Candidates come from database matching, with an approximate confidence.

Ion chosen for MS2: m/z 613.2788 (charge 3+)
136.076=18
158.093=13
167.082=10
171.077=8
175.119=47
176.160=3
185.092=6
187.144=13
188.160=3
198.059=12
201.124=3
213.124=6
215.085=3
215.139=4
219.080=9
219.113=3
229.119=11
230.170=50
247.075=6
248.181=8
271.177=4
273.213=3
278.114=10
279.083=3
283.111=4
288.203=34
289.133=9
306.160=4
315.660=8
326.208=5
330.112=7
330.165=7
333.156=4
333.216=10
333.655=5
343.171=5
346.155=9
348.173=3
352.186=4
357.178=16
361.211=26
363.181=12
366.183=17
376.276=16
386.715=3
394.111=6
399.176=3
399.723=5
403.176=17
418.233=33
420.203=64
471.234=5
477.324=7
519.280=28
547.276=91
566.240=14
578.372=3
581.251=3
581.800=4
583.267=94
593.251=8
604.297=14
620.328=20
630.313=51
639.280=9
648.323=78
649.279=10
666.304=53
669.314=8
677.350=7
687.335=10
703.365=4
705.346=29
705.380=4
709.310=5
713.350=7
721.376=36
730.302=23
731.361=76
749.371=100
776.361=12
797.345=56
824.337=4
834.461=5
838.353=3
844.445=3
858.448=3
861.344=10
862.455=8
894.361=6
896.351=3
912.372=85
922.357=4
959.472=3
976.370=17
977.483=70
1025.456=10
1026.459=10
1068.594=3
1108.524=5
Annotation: 136.076 is imm Y, 158.093 is y1-NH3, 175.119 is y1, 187.144 is internal-TI-CO, 201.124 is internal-ID-CO, 215.139 is internal-TI, 219.080 is internal-DM-CO, 229.119 is internal-ID, 230.170 is intact tag, 247.075 is internal-DM, 278.114 is internal-YGG, 279.083 is internal-MM(ox), 289.133 is y2-NH3, 306.160 is y2, 330.165 is internal-TID, 333.216 is a1, 346.155 is y3-NH3, 361.211 is b1, 363.181 is y3, 394.111 is internal-DMM(ox), 403.176 is y4-NH3, 418.233 is b2, 420.203 is y4, 519.280 is a3, 547.276 is b3, 566.240 is y5-NH3, 583.267 is y5, 620.328 is a4, 630.313 is b4-H2O, 648.323 is b4, 666.304 is y6-CH4SO, 721.376 is a5, 730.302 is y6, 731.361 is b5-H2O, 749.371 is b5, 797.345 is y7-CH4SO, 834.461 is a6, 844.445 is b6-H2O, 861.344 is y7, 862.455 is b6, 912.372 is y8-CH4SO, 959.472 is b7-H2O, 976.370 is y8, 977.483 is b7, 1025.456 is y9-CH4SO, 1026.459 is y9-CH4SO+i, 1108.524 is b8
Suggested sequence: (tmt)-MGETTIDMM(ox)YGGMR
Assignment confidence: firm, 99%
Molecular formula: C72[13C]4H125N18[15N]O25S4
Monoisotopic mass: 1836.8081 Da
Precursor error: +3.5 ppm
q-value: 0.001
Measured neutral mass: 1836.815 Da
Residues whose order the peaks leave open: none

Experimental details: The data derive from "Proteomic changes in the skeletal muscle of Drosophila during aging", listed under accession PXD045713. The sample was sourced from Drosophila melanogaster. Conditions of this sample: run type: fraction series; strain: w1118; material: thorax (skeletal muscle), male; mixed conditions: age 1 week and 8 weeks; fraction: 15. The proteins had been digested by trypsin. Instrument and fragmentation method: Orbitrap Fusion, HCD.